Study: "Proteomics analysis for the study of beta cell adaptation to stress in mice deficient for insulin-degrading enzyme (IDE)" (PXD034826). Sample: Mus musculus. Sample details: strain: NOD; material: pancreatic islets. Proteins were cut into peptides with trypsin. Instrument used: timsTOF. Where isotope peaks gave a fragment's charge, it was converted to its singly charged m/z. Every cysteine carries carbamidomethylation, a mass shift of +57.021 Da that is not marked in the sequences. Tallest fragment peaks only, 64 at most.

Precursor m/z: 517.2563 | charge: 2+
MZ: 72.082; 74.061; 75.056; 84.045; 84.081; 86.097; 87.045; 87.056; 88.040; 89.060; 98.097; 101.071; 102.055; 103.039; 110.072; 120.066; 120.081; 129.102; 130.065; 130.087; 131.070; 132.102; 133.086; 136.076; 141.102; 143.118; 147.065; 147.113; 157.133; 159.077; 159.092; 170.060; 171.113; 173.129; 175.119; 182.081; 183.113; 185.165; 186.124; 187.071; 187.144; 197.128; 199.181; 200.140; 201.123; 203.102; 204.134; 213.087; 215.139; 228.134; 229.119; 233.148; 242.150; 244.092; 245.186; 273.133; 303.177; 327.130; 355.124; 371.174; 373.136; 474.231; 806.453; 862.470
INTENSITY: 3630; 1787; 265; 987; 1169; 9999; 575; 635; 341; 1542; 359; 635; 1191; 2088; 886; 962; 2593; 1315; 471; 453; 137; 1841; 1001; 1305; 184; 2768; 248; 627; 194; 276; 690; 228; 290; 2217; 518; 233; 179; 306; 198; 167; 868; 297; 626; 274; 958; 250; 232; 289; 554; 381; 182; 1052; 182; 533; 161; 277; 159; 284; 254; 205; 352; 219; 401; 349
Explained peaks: none made
ID: no peptide assigned
Observed mass: 1032.498 Da